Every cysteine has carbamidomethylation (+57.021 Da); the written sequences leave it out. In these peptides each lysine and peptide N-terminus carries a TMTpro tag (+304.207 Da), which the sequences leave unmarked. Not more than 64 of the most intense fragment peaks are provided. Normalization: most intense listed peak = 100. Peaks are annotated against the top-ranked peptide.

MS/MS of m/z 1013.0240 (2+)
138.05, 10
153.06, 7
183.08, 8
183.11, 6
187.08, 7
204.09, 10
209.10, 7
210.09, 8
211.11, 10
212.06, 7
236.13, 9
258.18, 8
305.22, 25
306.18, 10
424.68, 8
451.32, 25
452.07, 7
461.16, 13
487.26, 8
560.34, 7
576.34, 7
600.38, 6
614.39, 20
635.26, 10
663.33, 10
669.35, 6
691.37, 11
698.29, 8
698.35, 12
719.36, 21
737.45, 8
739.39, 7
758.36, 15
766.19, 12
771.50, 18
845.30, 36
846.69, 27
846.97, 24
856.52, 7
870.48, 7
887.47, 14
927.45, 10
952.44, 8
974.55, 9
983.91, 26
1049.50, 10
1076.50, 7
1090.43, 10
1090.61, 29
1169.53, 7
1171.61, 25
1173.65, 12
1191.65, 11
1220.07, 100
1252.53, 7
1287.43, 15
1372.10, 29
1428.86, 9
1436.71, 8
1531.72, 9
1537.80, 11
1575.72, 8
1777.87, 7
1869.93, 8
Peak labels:
- 451.32: y1 +K
- 614.39: y2 +Y
- 856.52: y4 +IE
- 1090.61: y6 +AY
- 1191.65: y7 +T
- 719.36: b4
- 1169.53: b8
- 1173.65: y7-H2O
- 691.37: a4
- 305.22: cleaved tag
Candidate peptides: {"DANNDTAYIEYK": "very strong"}
Mods: only the fixed ones
Elemental formula: C77[13C]14H139N17[15N]4O30
Precursor error: -0.7 ppm
Intensity explained: 20%
Bond coverage: 6 of 11
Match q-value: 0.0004
Protein: Disco-interacting protein 2 homolog C (DIP2C, Q9Y2E4)
Residues: 489-500
Species: Homo sapiens
Measured neutral mass: 2024.033 Da

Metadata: The origin of the sample is Homo sapiens. Experimental condition: run type: fraction series; material: spinal cord tissue; extract: high-pH reversed-phase peptide fraction; fraction: 54. Digestion protease: trypsin. Acquisition: HCD on Orbitrap Astral.